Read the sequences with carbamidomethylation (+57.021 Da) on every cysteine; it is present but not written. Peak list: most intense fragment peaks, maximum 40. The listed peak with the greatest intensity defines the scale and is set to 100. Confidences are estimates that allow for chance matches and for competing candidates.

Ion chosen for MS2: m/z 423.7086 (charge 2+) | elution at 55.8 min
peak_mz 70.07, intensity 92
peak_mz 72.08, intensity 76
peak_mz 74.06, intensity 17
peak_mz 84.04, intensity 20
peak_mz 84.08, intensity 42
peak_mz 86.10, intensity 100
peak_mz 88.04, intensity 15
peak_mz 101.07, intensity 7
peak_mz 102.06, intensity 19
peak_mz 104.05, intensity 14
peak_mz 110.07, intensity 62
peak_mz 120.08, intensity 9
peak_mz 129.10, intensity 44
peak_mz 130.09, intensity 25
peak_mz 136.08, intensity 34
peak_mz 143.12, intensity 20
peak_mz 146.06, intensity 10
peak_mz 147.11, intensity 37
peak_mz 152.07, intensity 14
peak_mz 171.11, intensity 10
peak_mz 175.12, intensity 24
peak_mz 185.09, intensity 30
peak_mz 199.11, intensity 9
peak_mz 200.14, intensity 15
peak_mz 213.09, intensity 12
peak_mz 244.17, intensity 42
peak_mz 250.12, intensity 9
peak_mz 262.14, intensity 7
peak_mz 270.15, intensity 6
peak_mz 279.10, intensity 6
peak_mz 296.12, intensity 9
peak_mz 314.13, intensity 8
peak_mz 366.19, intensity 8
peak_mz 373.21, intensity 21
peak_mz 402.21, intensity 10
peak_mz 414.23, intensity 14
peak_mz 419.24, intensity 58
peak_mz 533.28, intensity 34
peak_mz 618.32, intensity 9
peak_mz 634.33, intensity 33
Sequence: DPTNPFR [secure, 99%]
Monoisotopic mass: 845.4032 Da
Precursor mass error: -0.6 ppm
Share of listed intensity explained: 35%
Order taken from the database: P5-F6
Assigned peaks: {"70.07": "imm(P)", "74.06": "imm(T)", "88.04": "a1", "120.08": "imm(F)", "175.12": "y1", "185.09": "a2", "213.09": "b2", "296.12": "b3-H2O", "314.13": "b3", "366.19": "y6^2", "402.21": "y3-NH3", "419.24": "y3", "533.28": "y4", "634.33": "y5"}

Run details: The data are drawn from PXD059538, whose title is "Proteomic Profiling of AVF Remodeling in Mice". Species of origin: Mus musculus. Sample conditions: material: inferior vena cava tissue; time: postoperative day 7. Enzyme used for proteolysis: trypsin. The peptides were measured on Q Exactive HF.